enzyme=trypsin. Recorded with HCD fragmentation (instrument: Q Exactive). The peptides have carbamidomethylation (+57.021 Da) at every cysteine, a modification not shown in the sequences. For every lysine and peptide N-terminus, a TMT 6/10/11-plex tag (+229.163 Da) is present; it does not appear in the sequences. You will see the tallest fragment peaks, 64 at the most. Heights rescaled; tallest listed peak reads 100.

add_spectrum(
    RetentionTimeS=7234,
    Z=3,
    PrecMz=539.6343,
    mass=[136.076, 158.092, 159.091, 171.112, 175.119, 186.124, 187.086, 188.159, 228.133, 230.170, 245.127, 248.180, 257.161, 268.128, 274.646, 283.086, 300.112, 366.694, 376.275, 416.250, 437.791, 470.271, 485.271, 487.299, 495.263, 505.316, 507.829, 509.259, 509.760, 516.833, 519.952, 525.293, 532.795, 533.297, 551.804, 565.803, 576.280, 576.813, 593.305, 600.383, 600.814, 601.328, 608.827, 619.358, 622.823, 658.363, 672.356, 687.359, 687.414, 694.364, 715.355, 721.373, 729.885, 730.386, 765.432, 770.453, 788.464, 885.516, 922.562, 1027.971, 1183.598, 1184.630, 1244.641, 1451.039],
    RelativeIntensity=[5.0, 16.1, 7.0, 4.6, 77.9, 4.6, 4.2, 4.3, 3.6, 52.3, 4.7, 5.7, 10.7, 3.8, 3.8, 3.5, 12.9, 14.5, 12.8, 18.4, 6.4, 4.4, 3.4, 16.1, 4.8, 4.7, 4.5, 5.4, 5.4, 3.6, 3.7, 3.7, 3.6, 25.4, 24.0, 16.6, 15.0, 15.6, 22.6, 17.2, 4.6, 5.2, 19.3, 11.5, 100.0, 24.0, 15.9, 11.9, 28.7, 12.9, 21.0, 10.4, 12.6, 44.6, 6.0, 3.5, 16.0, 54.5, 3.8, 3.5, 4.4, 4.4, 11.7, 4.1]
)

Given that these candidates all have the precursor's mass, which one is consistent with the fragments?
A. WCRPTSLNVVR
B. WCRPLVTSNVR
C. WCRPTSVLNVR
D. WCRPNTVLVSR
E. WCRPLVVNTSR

The answer is A, WCRPTSLNVVR. Matching the b and y ions to the spectrum gives 15 for A, 8 for B, 11 for C, 7 for D and 7 for E.

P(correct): 99%
Fragment assignments: b(8)(2+) (622.823); y(1) (175.119); y(8) (885.516); whole tag (230.170); y(6) (687.414); b(3)-NH3 (715.355); b(1) (416.250); y(5) (600.383); b(7)(2+) (565.803); y(1)-NH3 (158.092); y(4) (487.299); y(7) (788.464); b(9)(2+) (672.356); b(2) (576.280); b(3)(2+) (366.694); b(8) (1244.641); y(2)-NH3 (257.161); Imm-W (159.091); b(6)(2+) (509.259); b(6)(2+) M+1 (509.760); y(10)(2+) (601.328); y(4)-NH3 (470.271); y(10)-NH3 (1184.630); internal LN (228.133); y(7)-H2O (770.453)